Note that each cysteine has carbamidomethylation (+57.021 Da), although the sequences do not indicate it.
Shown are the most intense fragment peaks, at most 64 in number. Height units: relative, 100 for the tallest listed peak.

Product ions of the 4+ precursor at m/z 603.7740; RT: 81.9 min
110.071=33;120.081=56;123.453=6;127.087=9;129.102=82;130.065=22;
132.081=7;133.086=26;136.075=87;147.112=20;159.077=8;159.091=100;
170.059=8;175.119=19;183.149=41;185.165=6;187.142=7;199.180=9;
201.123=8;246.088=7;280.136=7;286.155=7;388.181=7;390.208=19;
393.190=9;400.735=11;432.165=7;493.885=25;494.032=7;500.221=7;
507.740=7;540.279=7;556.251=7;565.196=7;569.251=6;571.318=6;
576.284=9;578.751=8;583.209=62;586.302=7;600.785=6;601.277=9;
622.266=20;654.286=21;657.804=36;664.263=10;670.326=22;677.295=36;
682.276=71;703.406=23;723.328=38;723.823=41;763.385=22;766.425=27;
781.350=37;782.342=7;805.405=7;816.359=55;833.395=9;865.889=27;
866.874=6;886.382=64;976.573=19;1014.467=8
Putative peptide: HGTDDGVVWMNWKGSWYSMR
Posterior probability: 0.99
Not ruled out: none
Calculated mass: 2411.0576 Da
Precursor mass error: +3.9 ppm
Bond coverage: 11 of 19
Protein: Fibrinogen beta chain (FGB, P02675)
Residues whose order the peaks leave open: H1-G6, G14-W16, S18-M19
Labelled peaks:
110.071=33 [H immonium];120.081=56 [unknown];123.453=6 [unknown];127.087=9 [unknown];129.102=82 [unknown];130.065=22 [unknown];
132.081=7 [unknown];133.086=26 [unknown];136.075=87 [Y immonium];147.112=20 [unknown];159.077=8 [GT internal];159.091=100 [W immonium];
170.059=8 [unknown];175.119=19 [y1];183.149=41 [unknown];185.165=6 [unknown];187.142=7 [unknown];199.180=9 [unknown];
201.123=8 [unknown];246.088=7 [MN internal];280.136=7 [unknown];286.155=7 [VW internal];388.181=7 [unknown];390.208=19 [unknown];
393.190=9 [y3];400.735=11 [unknown];432.165=7 [WMN internal];493.885=25 [unknown];494.032=7 [unknown];500.221=7 [unknown];
507.740=7 [y8²⁺];540.279=7 [unknown];556.251=7 [y4];565.196=7 [b6-H2O];569.251=6 [unknown];571.318=6 [unknown];
576.284=9 [unknown];578.751=8 [unknown];583.209=62 [b6];586.302=7 [unknown];600.785=6 [y9²⁺];601.277=9 [unknown];
622.266=20 [unknown];654.286=21 [a7];657.804=36 [y10²⁺];664.263=10 [b7-H2O];670.326=22 [unknown];677.295=36 [unknown];
682.276=71 [b7];703.406=23 [unknown];723.328=38 [y11²⁺];723.823=41 [unknown];763.385=22 [unknown];766.425=27 [unknown];
781.350=37 [b8];782.342=7 [unknown];805.405=7 [unknown];816.359=55 [y12²⁺];833.395=9 [unknown];865.889=27 [y13²⁺];
866.874=6 [unknown];886.382=64 [y7];976.573=19 [unknown];1014.467=8 [y8]

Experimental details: The sample was obtained from Homo sapiens. Experimental condition: clinical group: acute myeloid leukemia; method: Q Exactive LC-MS/MS. Enzyme used for proteolysis: trypsin. The peptide ions were fragmented by HCD.